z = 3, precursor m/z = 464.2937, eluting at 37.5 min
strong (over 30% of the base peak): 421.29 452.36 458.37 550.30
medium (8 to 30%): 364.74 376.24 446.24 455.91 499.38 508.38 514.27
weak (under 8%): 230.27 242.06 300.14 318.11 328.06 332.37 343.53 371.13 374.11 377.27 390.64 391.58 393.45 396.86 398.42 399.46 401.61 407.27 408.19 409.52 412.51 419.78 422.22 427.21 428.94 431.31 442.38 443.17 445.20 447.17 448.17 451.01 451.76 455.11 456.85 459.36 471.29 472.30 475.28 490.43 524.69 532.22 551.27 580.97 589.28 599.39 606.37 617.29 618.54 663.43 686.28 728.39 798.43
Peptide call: K[TMT6plex]LQELSSK[TMT6plex], 0.45 / [TMT6plex]-KLQELSSK[TMT6plex], 0.20
The doubt is over which residue is modified.
Peak assignments (first sequence):
- 376.24: y1
- 550.30: y3
- 663.43: y4
- 471.29: b2
- 599.39: b3
- 728.39: b4
- 364.74: b4^2
- 421.29: b5^2
- 446.24: y2-17
- 455.91: b6-18^2
- 499.38: b7-18^2
- 508.38: b7^2 or y7-18^2
- 458.37: parent-18^3
- 377.27: y1+i
- 472.30: b2+i
- 551.27: y3+i

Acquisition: Species: Homo sapiens. Recorded for this sample: strain: SH-SY5Y; material: cell lysate; extract: streptavidin enrichment of probe-labelled proteins. The digestion used trypsin. Spectra from Orbitrap Fusion Lumos, fragmentation method CID. Fragment tolerance: 0.5 m/z.